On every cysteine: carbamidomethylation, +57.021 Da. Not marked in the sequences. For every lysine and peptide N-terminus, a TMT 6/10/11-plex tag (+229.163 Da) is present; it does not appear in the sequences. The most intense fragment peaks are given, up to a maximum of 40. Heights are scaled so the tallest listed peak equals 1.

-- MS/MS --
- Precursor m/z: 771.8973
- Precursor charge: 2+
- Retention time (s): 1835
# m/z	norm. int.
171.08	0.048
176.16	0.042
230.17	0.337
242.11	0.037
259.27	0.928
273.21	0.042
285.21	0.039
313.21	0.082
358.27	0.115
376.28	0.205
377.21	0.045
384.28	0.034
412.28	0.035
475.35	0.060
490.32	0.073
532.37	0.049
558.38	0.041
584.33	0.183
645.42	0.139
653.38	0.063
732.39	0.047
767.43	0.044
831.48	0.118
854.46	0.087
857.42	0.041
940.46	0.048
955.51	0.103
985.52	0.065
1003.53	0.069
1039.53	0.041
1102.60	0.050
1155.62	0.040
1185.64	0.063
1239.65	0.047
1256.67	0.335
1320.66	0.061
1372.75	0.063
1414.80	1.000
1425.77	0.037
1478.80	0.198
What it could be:
1. M(+15.99)VGDADSM(+15.99)VK | 90%
Monoisotopic mass: 1541.7835 Da
Precursor error: -2.2 ppm
Share of listed intensity explained: 28%
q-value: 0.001
Source protein: GTP cyclohydrolase 1 type 2 homolog (yqfO, P54472)
Taxon: Bacillus subtilis
Measured neutral mass: 1541.780 Da
Interpreted peaks:
tag ion: 230.17
y1-H2O: 358.27
y1: 376.28
b1: 377.21
b2-CH4SO: 412.28
y2: 475.35
y3-CH4SO: 558.38
b4-CH4SO: 584.33
y4-CH4SO: 645.42
y6-CH4SO: 831.48
b7-CH4SO: 857.42
y8-CH4SO: 1003.53
y9-CH4SO: 1102.60

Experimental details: Origin (species): Bacillus subtilis PY79. Sample conditions: strain: PY79; material: mature spores; extract: high pH reversed-phase peptide fraction; fraction: 2. Proteins were cut into peptides with trypsin. Measurements were performed with Orbitrap Fusion as the instrument.